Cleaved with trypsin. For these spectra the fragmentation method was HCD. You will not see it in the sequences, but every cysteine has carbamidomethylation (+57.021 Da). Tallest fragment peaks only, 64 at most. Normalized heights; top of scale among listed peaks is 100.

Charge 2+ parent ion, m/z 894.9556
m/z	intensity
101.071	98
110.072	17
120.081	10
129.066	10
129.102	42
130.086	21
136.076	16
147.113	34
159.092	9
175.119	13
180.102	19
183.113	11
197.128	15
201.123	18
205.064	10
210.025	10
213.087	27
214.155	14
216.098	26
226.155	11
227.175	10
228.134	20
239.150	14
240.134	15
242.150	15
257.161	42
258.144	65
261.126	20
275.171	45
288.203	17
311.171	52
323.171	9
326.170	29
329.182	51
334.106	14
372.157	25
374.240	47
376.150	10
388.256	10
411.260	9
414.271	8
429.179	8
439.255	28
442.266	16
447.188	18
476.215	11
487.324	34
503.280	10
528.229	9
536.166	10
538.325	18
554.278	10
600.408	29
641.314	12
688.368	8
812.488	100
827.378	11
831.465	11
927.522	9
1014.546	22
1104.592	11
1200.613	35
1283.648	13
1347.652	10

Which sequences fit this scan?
{"LSQLM[Oxidation]GESDPDLLVQK": 0.99}

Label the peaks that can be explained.
y1 147.113, y2 275.171, y3 374.240, y4 487.324, y5 600.408, y7 812.488, y8 927.522, y9 1014.546, y11 1200.613, y12 1347.652, b2 201.123, b3 329.182, b4 442.266, y1-H2O 129.102, y1-NH3 130.086, y2-H2O 257.161, y2-NH3 258.144, y12-CH4SO 1283.648, b2-H2O 183.113, b3-H2O 311.171, a4 414.271, internal M[Oxidation]G 205.064, internal DP 213.087, internal QL-CO 214.155, internal SQ 216.098, internal LL 227.175, internal VQ 228.134, internal QL 242.150, internal LM[Oxidation] 261.126, internal PDL 326.170, internal M[Oxidation]GE 334.106, internal PDLL 439.255, internal LM[Oxidation]GE 447.188, internal SQLM[Oxidation] 476.215, internal PDLLV 538.325, immonium Q 101.071